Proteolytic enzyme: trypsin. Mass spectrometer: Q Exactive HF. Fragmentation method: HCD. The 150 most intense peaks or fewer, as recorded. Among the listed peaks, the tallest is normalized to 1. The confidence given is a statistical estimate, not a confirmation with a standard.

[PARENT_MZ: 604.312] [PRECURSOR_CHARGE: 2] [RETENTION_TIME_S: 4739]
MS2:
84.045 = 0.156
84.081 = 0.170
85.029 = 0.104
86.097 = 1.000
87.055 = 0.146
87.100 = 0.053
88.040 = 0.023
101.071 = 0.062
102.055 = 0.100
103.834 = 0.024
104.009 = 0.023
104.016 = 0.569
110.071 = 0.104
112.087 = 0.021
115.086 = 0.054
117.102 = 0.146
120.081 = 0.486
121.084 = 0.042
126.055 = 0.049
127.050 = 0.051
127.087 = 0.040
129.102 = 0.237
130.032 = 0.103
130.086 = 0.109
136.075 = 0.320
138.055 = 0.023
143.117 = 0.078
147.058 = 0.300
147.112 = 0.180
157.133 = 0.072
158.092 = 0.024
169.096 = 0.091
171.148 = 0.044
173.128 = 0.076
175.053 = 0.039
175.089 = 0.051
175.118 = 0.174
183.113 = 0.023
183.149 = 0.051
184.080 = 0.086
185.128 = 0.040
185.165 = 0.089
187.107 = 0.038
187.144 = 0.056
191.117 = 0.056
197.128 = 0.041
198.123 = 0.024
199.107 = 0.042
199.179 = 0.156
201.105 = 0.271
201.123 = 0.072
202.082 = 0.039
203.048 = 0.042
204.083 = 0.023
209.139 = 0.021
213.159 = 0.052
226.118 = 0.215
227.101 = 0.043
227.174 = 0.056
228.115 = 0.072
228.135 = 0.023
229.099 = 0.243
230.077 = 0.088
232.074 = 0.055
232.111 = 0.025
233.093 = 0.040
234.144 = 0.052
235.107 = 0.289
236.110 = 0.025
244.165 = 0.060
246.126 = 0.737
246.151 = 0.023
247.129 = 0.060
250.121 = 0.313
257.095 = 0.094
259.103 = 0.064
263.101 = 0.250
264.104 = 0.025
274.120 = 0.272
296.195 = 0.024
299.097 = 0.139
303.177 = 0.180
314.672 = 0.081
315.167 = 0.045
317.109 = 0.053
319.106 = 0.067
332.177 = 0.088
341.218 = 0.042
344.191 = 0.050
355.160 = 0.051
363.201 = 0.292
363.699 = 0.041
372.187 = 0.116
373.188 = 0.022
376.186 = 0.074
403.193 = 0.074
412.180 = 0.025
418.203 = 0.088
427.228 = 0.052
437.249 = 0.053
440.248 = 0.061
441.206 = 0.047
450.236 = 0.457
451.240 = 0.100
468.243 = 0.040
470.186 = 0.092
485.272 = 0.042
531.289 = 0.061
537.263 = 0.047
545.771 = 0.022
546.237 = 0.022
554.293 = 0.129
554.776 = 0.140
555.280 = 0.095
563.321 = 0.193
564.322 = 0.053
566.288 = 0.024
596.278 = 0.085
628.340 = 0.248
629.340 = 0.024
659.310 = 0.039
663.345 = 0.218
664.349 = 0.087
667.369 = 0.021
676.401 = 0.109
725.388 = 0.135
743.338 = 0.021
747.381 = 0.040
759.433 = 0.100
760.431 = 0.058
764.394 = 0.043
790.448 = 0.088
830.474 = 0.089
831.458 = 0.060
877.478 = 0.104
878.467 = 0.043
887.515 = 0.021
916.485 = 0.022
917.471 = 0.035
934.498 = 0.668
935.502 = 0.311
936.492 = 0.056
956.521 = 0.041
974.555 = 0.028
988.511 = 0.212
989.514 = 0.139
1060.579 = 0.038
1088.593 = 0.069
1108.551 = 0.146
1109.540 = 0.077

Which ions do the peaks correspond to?
y1 147.112 | y2 250.121 | y3 363.201 | y4 450.236 | y5 563.321 | y6 676.401 | y7 790.448 | y8 877.478 | y9 934.498 | y10 1108.551 | y10 2+ 554.776 | b2 274.120 | y1-H2O 129.102 | y1-NH3 130.086 | y2-H2O 232.111 | y2-NH3 233.093 | y9-H2O 916.485 | y9-NH3 917.471 | y10-H2O 2+ 545.771 | a2 246.126 | int(GSN) 259.103 | int(SNL) 315.167 | int(C[Propionamide]GS) 319.106 | int(NLL) 341.218 | int(GSNL) 372.187 | Imm-K-NH3 84.081 | Imm-L/I 86.097 | Imm-N 87.055 | Imm-L/I isotope 87.100 | a2 isotope 247.129 | int(GSNL) isotope 373.188 | y4 isotope 451.240 | y10 2+ isotope 555.280 | y5 isotope 564.322 | y9 isotope 935.502

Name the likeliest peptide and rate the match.
VC[Propionamide]GSNLLSICK
Estimated confidence: 0.90

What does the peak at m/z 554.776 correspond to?
The peak at m/z 554.776 is assigned to y10 2+, which represents the last 10 residues (CGSNLLSICK), charge 2+.

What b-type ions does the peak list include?
b2.

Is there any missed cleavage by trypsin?
None present.

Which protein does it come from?
Myelin proteolipid protein (PLP1, P60201), residues 219 to 229.